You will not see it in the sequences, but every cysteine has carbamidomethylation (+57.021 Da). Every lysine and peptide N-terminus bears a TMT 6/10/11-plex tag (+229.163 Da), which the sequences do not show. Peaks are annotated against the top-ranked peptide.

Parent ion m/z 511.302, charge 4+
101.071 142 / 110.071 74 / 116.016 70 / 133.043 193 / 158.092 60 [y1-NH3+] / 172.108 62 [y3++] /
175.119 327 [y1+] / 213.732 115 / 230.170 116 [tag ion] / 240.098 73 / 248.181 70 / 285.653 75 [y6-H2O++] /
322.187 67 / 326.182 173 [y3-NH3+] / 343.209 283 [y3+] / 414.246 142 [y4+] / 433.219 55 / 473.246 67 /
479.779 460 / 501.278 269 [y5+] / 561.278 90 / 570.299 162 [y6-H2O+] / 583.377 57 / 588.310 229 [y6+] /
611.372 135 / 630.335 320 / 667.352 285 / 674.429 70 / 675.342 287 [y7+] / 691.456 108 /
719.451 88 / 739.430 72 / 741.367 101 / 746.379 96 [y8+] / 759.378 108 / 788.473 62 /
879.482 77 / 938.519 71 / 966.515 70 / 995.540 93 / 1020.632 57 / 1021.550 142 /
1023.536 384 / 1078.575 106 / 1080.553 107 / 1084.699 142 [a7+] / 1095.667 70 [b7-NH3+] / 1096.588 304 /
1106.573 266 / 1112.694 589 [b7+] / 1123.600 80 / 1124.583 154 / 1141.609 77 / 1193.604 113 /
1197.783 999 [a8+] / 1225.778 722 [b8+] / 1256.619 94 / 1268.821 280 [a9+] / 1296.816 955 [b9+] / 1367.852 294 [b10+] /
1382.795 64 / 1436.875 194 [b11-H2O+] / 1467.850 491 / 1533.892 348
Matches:
  RKPASGGLAASSSAPAR	firm
Chemical formula: C81[13C]8H154N26[15N]2O26
Intensity explained: 52%
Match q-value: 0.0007
Taxon: Homo sapiens
Observed mass: 2041.179 Da
Residues the ladder does not order: R1-G7, P15-A16

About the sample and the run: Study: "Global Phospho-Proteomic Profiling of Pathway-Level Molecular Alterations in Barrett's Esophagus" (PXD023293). Material from Homo sapiens was analysed. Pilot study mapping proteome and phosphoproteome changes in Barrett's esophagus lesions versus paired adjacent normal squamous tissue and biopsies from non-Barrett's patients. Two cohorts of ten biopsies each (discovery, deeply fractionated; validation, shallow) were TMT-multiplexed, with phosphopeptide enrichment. Experimental condition: material: esophageal biopsy; multiplexed: Barrett's esophagus, paired adjacent normal and non-Barrett's control biopsies. Digestion protease: trypsin. Mass spectrometer: Q Exactive HF-X. The software merged each recognised isotope cluster into one peak at charge 1.